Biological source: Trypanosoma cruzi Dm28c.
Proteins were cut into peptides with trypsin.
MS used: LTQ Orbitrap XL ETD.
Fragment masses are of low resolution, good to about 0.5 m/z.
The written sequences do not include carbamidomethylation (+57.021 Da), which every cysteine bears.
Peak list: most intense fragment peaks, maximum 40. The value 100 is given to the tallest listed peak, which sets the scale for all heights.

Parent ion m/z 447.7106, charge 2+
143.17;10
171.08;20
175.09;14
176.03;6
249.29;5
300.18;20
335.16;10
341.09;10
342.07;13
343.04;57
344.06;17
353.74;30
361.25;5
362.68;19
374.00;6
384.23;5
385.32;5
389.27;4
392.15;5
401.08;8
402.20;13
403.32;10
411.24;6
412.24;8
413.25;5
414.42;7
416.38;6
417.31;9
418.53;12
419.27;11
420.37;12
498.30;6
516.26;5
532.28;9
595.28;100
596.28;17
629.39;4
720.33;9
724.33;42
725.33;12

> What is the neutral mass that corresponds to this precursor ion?
893.407 Da, which is the difference m/z − 1.00728 multiplied by 2.

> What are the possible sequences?
AVEPYCR
Confidence: confident
Competing matches: none in contention

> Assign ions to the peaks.
595.28 is y4 | 724.33 is y5 | 353.74 is y5-H2O++ | 300.18 is b3 | 171.08 is b2 | 362.68 is y5++ | 596.28 is y4 13C | 175.09 is y1 | 725.33 is y5 13C | 143.17 is a2 | 335.16 is y2 | 720.33 is b6 | 532.28 is a5 | 412.24 is y6++ | 498.30 is y3